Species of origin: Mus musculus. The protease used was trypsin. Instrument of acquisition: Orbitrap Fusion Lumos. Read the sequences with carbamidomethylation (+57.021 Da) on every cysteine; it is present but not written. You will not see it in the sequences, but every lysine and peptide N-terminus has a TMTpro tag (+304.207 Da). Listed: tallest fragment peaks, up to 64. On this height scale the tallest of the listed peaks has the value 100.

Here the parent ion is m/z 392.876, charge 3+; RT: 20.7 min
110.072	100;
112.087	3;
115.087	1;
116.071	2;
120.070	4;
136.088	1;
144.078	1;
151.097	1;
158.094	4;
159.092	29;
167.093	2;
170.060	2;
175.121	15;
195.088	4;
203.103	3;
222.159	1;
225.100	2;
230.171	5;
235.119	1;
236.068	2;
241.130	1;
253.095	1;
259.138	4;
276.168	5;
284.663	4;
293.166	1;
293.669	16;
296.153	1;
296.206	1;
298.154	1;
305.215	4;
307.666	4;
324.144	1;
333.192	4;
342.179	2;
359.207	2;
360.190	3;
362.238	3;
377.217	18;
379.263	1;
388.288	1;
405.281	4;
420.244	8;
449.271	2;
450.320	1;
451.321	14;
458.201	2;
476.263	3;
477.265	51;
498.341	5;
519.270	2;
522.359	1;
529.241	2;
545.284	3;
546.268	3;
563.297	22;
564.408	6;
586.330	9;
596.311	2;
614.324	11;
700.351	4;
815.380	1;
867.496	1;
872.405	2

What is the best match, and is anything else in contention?
GDHWTTR
Estimated confidence: 0.99

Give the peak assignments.
110.072 -> imm. H | 477.265 -> b2 | 159.092 -> imm. W | 563.297 -> y4 | 377.217 -> y3 | 175.121 -> y1 | 614.324 -> b3 | 586.330 -> a3 | 276.168 -> y2 | 158.094 -> y1-NH3 | 700.351 -> y5 | 307.666 -> b3++ | 305.215 -> whole tag | 362.238 -> b1 | 360.190 -> y3-NH3 | 545.284 -> y4-H2O | 546.268 -> y4-NH3 | 203.103 -> TT internal | 112.087 -> imm. R-NH3 | 596.311 -> b3-H2O | 225.100 -> DH-CO internal | 449.271 -> a2 | 359.207 -> y3-H2O | 815.380 -> y6 | 253.095 -> DH internal

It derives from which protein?
Eukaryotic translation initiation factor 3 subunit G (Eif3g, Q9Z1D1), residues 162 to 168.

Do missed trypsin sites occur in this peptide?
None were missed.

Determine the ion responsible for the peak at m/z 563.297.
Peak m/z 563.297 -> y4: the last 4 residues (WTTR), charge 1+.